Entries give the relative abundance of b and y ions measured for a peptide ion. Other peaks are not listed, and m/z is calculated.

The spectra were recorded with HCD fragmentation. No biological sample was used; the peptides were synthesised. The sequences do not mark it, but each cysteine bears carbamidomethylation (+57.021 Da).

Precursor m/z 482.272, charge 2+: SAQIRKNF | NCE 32
    159.076   47.5 b2
    166.086   37.7 y1
    287.135   21.3 b3
    399.733   31.2 b7²⁺
    403.238   24.6 y6²⁺
    438.756   37.7 y7²⁺
    556.320   11.5 b5
    564.325   34.4 y4
    677.409   82.0 y5
    684.415   50.8 b6
    805.468   100.0 y6

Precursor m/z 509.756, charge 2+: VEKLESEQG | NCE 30
    204.098   100.0 y2
    229.118   98.3 b2
    408.211   48.3 b7²⁺
    470.297   25.9 b4
    472.240   48.3 b8²⁺
    599.340   81.1 b5
    686.372   36.2 b6
    790.394   77.6 y7
    815.415   79.3 b7
    919.437   32.8 y8

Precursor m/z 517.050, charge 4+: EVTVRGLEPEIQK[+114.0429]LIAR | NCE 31
    175.119   10.0 y1
    229.118   5.0 b2
    246.156   23.0 y2
    357.735   6.0 y5²⁺
    359.240   27.0 y3
    394.572   6.0 y9³⁺
    421.764   5.0 y6²⁺
    472.324   29.0 y4
    478.306   11.0 y7²⁺
    542.827   2.0 y8²⁺
    546.321   5.0 y13³⁺
    579.344   3.0 y14³⁺
    591.354   100.0 y9²⁺
    607.347   5.0 b15³⁺
    613.027   20.0 y15³⁺
    714.462   23.0 y5
    755.441   2.0 b7
    842.521   24.0 y6
    884.484   4.0 b8
    955.605   13.0 y7
    1084.647   3.0 y8

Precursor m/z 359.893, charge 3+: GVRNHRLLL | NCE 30
    132.102   16.0 y1
    245.186   3.0 y2
    282.654   3.0 b5²⁺
    313.198   4.0 b3
    326.219   5.0 y5²⁺
    360.704   100.0 b6²⁺
    417.246   32.0 b7²⁺
    427.241   6.0 b4
    461.291   8.0 y7²⁺
    473.788   15.0 b8²⁺
    510.825   2.0 y8²⁺
    514.371   7.0 y4
    564.300   4.0 b5

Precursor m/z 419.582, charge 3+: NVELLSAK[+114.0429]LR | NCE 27
    175.119   19.0 y1
    214.119   25.0 b2
    265.674   4.0 y3²⁺
    288.203   33.0 y2
    301.193   10.0 y4²⁺
    343.161   20.0 b3
    344.709   23.0 y5²⁺
    401.251   17.0 y6²⁺
    456.245   10.0 b4
    457.793   4.0 y7²⁺
    522.314   3.0 y8²⁺
    530.341   41.0 y3
    569.329   3.0 b5
    571.848   3.0 y9²⁺
    601.378   39.0 y4
    656.361   2.0 b6
    688.410   100.0 y5
    801.494   38.0 y6
    914.578   4.0 y7

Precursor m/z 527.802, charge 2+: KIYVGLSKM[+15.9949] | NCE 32
    166.053   41.7 y1
    242.186   20.8 b2
    294.148   33.3 y2
    381.180   50.0 y3
    405.250   25.0 b3
    494.264   8.3 y4
    504.318   8.3 b4
    551.286   79.2 y5
    650.354   41.7 y6
    674.424   12.5 b6
    761.456   12.5 b7
    813.417   100.0 y7
    889.551   8.3 b8
    926.502   25.0 y8

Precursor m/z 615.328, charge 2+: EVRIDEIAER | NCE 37
    175.119   71.0 y1
    229.118   31.0 b2
    375.199   17.0 y3
    488.283   21.0 y4
    550.807   100.0 y9²⁺
    613.330   45.0 b5
    617.325   38.0 y5
    732.352   43.0 y6
    742.373   48.0 b6
    845.436   42.0 y7
    855.457   18.0 b7
    926.494   25.0 b8
    1055.537   16.0 b9

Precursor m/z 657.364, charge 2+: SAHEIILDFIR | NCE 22
    175.119   5.0 y1
    288.203   2.0 y2
    296.135   21.0 b3
    425.178   27.0 b4
    435.271   12.0 y3
    538.262   23.0 b5
    550.298   11.0 y4
    578.330   100.0 y9²⁺
    613.848   4.0 y10²⁺
    651.346   14.0 b6
    663.382   17.0 y5
    764.430   6.0 b7
    776.466   23.0 y6
    879.457   6.0 b8
    889.551   19.0 y7
    1018.593   18.0 y8
    1026.526   1.0 b9
    1139.609   2.0 b10

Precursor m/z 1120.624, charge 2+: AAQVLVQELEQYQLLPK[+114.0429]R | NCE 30
    143.081   2.0 b2
    175.119   7.0 y1
    271.140   26.0 b3
    370.208   25.0 b4
    417.257   2.0 y2
    483.293   28.0 b5
    514.310   100.0 y3
    582.361   16.0 b6
    627.394   25.0 y4
    710.420   4.0 b7
    740.478   12.0 y5
    839.462   13.0 b8
    868.536   15.0 y6
    879.481   1.0 y13²⁺
    952.546   7.0 b9
    1031.600   18.0 y7
    1081.589   6.0 b10
    1159.658   16.0 y8
    1209.647   4.0 b11
    1288.701   19.0 y9
    1372.711   5.0 b12
    1401.785   14.0 y10
    1500.769   1.0 b13
    1530.828   13.0 y11
    1613.853   3.0 b14
    1658.886   21.0 y12
    1757.954   12.0 y13
    1871.039   5.0 y14
    1970.107   1.0 y15